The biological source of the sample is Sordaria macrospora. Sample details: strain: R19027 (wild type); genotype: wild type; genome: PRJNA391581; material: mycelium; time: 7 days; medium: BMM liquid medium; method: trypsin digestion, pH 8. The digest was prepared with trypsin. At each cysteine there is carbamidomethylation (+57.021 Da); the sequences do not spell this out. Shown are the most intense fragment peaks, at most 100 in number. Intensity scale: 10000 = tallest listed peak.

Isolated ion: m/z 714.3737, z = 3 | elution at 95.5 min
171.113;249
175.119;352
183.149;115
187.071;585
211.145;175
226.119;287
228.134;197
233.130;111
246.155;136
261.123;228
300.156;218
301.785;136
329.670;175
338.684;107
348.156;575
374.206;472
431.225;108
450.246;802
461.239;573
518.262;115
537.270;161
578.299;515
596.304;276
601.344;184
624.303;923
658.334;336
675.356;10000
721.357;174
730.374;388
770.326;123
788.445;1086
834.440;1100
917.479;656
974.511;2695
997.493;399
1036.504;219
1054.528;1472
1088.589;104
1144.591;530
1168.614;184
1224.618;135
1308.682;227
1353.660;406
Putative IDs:
1) SPYIYPLYGLGELPQGFAR [almost certain, 99%]
Formula: C103H149N23O27 | Calculated monoisotopic mass: 2140.0993 Da | Matched intensity: 94% | Bonds covered: 15 of 18 | Protein match: Rab GDP dissociation inhibitor (SMACR_01701, A0A8S9A132) | Residues: 234-252
Peaks accounted for:
175.119  y1
246.155  y2
450.246  y4
578.299  y5
675.356  y6
788.445  y7
917.479  y8
974.511  y9
1144.591  y11
348.156  b3
461.239  b4
624.303  b5
721.357  b6
834.440  b7
997.493  b8
1054.528  b9
1224.618  b11
1353.660  b12
658.334  y6-NH3
329.670  y6-NH3²⁺
1036.504  b9-H2O
596.304  a5
171.113  internal GL
183.149  internal PL-CO
187.071  internal GE
211.145  internal PL
226.119  internal PQ
228.134  internal GLG
233.130  internal PY-CO
261.123  internal PY
300.156  internal LGE
374.206  internal PYI
537.270  internal PYIY